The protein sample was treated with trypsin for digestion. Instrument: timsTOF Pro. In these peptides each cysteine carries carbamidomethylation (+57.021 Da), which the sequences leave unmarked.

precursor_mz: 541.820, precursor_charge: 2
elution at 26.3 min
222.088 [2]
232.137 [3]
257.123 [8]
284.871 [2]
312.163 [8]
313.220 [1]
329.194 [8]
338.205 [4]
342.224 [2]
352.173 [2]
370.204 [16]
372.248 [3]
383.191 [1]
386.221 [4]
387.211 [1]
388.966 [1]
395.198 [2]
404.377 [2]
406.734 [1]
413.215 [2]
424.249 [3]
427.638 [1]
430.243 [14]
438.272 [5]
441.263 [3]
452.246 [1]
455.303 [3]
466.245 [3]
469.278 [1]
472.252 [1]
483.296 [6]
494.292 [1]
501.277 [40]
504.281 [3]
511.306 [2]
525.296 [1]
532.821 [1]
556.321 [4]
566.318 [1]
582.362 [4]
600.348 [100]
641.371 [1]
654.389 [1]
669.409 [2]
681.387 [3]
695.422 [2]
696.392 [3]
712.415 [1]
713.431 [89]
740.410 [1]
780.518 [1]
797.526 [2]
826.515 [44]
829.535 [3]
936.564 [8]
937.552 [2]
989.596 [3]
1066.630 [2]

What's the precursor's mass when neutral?
By the relation M = (m/z − 1.00728) × 2, M is 1081.625 Da.

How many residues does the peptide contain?
Length: 11 residues.

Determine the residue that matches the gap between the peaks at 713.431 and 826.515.
Measured gap 113.084 versus residue mass 113.084: a match to leucine or isoleucine (L/I).

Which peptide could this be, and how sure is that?
GAQIIVATPGR (almost certain, 99%)

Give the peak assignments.
232.137: y2
257.123: b3
312.163: y3-NH3
329.194: y3
370.204: b4
413.215: y4-NH3
430.243: y4
469.278: y9-NH3++
483.296: b5
501.277: y5
532.821: precursor-H2O++
582.362: b6
600.348: y6
695.422: y7-H2O
696.392: y7-NH3
713.431: y7
826.515: y8
936.564: y9-H2O
937.552: y9-NH3